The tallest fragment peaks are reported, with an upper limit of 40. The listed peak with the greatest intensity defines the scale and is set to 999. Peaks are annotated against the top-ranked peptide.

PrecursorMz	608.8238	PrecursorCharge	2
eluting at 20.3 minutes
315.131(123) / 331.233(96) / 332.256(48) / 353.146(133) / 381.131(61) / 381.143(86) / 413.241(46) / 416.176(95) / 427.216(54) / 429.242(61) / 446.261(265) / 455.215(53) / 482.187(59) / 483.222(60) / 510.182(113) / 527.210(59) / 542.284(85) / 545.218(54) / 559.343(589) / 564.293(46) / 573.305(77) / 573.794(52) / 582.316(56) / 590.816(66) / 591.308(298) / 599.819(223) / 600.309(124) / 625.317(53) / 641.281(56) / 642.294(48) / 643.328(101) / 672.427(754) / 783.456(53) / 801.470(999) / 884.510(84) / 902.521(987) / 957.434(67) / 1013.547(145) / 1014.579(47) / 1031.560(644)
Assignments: {"y(3)": 331.23, "y(4)": 446.26, "y(5)": 559.34, "y(6)": 672.43, "y(7)": 801.47, "y(8)": 902.52, "y(9)": 1031.56, "y(10)^2": 573.31, "b(3)": 315.13, "b(4)": 416.18, "b(5)": 545.22, "y(7)-18": 783.46, "y(8)-18": 884.51, "y(9)-18": 1013.55, "b(5)-18": 527.21, "b(6)-17": 641.28, "precursor-18^2": 599.82, "precursor-17^2": 600.31, "int(ILDA)": 413.24}
Shortlist:
* ANETEILDAIK, probability 99%
Elemental formula: C52H89N13O20 | Precursor mass error: -1.3 ppm | Share of listed intensity explained: 77% | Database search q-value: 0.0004 | Source protein: ATP synthase subunit alpha (DAPK24_019300, A0AAV5R1Q4) | Observed mass: 1215.633 Da

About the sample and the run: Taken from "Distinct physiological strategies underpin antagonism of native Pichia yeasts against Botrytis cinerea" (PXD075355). The study's record names Pichia kudriavzevii and Pichia kluyveri. Tryptic peptides (200 ng) separated on nanoElute C18 column with 20-min gradient; timsTOF Pro 2, DDA-PASEF, m/z 100–1700, label-free; identification with PEAKS. Sample conditions: material: cells from culture; treatment: mono-culture. The protein sample was treated with trypsin for digestion. Acquisition was done on timsTOF Pro.